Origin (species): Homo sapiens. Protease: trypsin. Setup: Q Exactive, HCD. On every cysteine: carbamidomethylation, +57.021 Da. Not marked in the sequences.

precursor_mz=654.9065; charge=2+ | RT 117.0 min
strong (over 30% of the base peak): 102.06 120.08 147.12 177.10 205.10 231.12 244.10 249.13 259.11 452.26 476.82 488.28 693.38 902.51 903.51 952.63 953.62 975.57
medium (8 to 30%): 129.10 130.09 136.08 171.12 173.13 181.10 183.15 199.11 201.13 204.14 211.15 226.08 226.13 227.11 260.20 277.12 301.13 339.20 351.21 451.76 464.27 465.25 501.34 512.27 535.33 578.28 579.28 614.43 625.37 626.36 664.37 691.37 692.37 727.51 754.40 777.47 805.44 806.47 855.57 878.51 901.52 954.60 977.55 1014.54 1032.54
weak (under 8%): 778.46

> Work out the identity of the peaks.
147.12 is y1 +K | 260.20 is y2 +L | 501.34 is y4 +LQ | 614.43 is y5 +L | 727.51 is y6 +I | 855.57 is y7 +Q | 952.63 is y8 +P | 476.82 is y8++ | 244.10 is b2 +EN | 129.10 is y1-H2O | 130.09 is y1-NH3 | 102.06 is a1

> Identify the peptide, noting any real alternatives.
ENLPQILLQLK
Estimated confidence: secure

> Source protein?
Matrin-3 (MATR3, P43243), residues 136 to 146.